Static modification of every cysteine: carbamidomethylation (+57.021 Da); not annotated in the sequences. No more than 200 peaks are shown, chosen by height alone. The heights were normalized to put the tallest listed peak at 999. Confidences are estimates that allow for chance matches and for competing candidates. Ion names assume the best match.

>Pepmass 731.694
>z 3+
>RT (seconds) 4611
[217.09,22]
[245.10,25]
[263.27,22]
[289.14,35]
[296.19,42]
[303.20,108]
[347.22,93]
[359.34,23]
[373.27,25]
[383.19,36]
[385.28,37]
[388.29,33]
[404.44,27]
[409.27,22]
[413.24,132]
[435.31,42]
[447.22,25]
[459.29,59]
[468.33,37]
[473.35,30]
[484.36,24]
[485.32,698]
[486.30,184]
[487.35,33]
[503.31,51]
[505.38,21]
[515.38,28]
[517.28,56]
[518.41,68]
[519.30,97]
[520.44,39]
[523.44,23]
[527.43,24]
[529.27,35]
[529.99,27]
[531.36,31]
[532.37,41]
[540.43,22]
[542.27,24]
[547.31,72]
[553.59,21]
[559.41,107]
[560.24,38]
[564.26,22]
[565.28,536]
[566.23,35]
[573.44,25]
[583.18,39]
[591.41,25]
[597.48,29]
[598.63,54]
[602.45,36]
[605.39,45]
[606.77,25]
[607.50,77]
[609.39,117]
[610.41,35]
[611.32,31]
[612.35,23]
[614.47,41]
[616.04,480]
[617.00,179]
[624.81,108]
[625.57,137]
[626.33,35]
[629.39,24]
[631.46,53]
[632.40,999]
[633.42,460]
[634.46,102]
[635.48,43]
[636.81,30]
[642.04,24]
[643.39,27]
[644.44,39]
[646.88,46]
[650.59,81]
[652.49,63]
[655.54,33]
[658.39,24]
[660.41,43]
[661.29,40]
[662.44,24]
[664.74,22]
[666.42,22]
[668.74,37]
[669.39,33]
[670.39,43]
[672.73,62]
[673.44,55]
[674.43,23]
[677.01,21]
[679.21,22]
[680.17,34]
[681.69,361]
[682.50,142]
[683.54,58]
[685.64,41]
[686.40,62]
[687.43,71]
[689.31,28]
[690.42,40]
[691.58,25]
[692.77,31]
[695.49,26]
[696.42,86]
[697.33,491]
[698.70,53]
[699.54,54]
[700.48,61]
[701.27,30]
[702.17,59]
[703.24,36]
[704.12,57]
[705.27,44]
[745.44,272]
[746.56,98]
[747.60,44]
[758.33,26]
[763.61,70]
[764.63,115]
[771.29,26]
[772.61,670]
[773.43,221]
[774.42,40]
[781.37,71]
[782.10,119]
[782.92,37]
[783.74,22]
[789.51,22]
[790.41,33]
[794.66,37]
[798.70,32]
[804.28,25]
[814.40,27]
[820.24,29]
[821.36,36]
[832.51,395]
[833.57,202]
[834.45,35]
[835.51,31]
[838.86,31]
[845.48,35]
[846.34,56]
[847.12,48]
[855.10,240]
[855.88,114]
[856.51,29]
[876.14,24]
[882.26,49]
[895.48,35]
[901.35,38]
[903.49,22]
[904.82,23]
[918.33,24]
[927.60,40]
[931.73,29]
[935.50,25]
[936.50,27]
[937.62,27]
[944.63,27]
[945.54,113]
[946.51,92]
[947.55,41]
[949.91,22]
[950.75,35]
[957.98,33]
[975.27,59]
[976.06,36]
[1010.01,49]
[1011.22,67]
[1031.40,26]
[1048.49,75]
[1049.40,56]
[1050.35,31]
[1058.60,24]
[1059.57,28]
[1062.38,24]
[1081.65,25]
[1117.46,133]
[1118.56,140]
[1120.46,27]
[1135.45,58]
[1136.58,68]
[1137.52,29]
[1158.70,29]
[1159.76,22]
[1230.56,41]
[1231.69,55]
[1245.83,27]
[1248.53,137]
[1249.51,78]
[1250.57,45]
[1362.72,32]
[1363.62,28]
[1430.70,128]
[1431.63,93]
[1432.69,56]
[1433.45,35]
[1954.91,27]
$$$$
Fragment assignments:
245.10  b2
388.29  y3
485.32  y4
486.30  y4 M+1
559.41  b10-H2O++
616.04  b11-H2O++
624.81  b11++
632.40  y5
633.42  y5 M+1
681.69  b12++
687.43  y12++
745.44  y6
746.56  y6 M+1
772.61  b14-H2O++
820.24  b7
832.51  y7
833.57  y7 M+1
855.10  b15++
927.60  y8-H2O
945.54  y8
1048.49  b9
1049.40  b9 M+1
1058.60  y9
1117.46  b10-H2O
1135.45  b10
1248.53  b11
1249.51  b11 M+1
1430.70  b13-H2O
1431.63  b13-H2O M+1
Call: MLNGDECDLSILSLFPNVR (0.99)
Modified residues: only the fixed ones
Chemical formula: C94H153N25O31S2
Matched intensity: 43%
Bonds covered: 10 of 18
Protein match: Transmembrane protein (TCDM_01051, V5BQW5)
Location: 155-173
Residues whose order the peaks leave open: M1-L2, N3-C7, D8-L9, N17-R19

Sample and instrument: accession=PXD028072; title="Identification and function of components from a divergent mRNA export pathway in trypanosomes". Derived from Trypanosoma cruzi Dm28c. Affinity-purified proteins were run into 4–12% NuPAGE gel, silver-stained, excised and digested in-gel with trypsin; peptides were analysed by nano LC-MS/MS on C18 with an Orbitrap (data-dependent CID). The sample: strain: Dm28c; genotype: wild type. The protease used was trypsin. Which instrument? LTQ Orbitrap XL ETD. MS2 resolution: low (0.5 m/z tolerance).